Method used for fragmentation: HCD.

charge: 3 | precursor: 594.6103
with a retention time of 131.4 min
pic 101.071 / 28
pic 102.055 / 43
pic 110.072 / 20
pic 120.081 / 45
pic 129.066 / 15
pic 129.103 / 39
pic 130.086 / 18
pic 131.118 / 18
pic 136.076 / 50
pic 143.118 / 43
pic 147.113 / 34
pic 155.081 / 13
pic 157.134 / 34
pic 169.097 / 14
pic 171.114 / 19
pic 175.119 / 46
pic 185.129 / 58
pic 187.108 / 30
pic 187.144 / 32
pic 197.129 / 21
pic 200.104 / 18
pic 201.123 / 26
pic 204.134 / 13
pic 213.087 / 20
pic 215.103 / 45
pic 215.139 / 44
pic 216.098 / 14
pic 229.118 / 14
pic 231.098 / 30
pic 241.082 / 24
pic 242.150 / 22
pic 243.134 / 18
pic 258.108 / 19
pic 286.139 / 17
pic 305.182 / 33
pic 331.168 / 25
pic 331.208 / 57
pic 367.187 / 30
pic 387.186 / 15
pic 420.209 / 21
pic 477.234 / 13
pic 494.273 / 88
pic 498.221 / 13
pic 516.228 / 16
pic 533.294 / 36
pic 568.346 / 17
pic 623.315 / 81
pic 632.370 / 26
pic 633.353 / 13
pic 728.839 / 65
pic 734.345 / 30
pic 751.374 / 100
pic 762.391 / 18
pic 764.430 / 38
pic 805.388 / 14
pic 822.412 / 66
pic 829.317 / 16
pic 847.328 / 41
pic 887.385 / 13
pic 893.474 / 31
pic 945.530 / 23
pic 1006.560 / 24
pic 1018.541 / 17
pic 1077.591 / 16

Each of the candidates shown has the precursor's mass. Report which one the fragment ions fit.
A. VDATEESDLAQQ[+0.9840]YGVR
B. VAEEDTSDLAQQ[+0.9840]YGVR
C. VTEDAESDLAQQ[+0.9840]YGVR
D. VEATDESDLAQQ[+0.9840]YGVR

VDATEESDLAQQ[+0.9840]YGVR (A). The number of matched b and y ions is 11 for A, 8 for B, 9 for C and 9 for D.

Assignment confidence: very strong, 99%
Ions assigned:
mz,ion
101.071,imm. Q
102.055,imm. E
136.076,imm. Y
175.119,y1
187.108,a2
215.103,b2
286.139,b3
331.208,y3
387.186,b4
494.273,y4
498.221,b5-H2O
516.228,b5
623.315,y5
734.345,y6-NH3
751.374,y6
805.388,y7-NH3
822.412,y7
829.317,b8-H2O
847.328,b8